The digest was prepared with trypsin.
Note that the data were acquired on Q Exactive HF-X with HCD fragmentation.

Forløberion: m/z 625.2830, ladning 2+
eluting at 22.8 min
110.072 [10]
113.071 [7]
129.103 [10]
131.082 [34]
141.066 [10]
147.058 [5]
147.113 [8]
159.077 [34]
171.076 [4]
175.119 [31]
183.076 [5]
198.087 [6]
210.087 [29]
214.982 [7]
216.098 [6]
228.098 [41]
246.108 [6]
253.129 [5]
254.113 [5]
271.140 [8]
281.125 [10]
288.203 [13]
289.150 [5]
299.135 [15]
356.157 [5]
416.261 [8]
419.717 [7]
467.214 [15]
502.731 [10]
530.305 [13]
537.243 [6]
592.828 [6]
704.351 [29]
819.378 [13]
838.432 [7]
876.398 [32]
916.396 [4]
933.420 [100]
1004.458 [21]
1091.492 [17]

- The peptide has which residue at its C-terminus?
  It is arginine (R).

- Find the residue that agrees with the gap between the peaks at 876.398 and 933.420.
  The match is glycine (G): gap 57.022, residue mass 57.021.

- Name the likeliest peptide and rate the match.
  1. GTSAGGDC(pam)NQLR, probability 90%

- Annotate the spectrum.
  175.12  y1
288.20  y2
416.26  y3
530.31  y4
704.35  y5
819.38  y6
876.40  y7
933.42  y8
467.21  y8++
1004.46  y9
502.73  y9++
1091.49  y10
159.08  b2
246.11  b3
916.40  y8-NH3
537.24  y10-H2O++
141.07  b2-H2O
228.10  b3-H2O
299.14  b4-H2O
356.16  b5-H2O
131.08  a2
198.09  int(SAG-H2O)
216.10  int(SAG)

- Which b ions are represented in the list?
  b2 and b3.

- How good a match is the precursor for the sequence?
  The mass error is -0.2 ppm, as the calculated m/z is 625.2831.